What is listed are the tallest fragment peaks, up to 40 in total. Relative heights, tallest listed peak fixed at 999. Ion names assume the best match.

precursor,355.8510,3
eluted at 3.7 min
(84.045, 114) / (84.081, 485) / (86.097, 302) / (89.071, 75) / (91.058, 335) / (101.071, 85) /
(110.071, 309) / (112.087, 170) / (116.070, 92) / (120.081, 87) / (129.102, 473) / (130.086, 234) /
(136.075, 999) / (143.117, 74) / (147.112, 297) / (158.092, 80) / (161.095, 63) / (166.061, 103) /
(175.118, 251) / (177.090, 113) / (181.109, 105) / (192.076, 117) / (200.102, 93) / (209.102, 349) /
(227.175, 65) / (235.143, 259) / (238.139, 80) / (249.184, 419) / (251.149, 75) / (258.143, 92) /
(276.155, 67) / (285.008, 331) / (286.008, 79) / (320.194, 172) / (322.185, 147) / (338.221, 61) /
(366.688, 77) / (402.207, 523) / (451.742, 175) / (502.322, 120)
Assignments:
84.045	E-H2O immonium
101.071	Q immonium
112.087	R-NH3 immonium
136.075	Y immonium
158.092	y1-NH3
175.118	y1
235.143	a2
238.139	y4++
366.688	y6++
402.207	y7++
451.742	y8++
Putative peptide: YVAQESGRR
Match confidence: firm
Modifications: none
Elemental formula: C44H72N16O15
Precursor error: -4.8 ppm
Intensity explained: 35%
Bonds covered: 5 of 8
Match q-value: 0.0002
Protein match: Uncharacterized protein (NITMOv2_1725, A0A0K2GB22)
Protein positions: 561-569

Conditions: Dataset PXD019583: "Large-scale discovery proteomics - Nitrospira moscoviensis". In terms of species, the sample is from Nitrospira moscoviensis. Recorded for this sample: run type: fraction series; strain: M-1; genome: NZ_CP011801.1; material: cells; medium: NOB mineral salts medium with nitrite; setting: membrane bioreactor, steady state; extract: soluble protein fraction, high pH reversed-phase fractionated; fraction: high pH fraction 2. The digesting enzyme was trypsin. These spectra were measured on Q Exactive.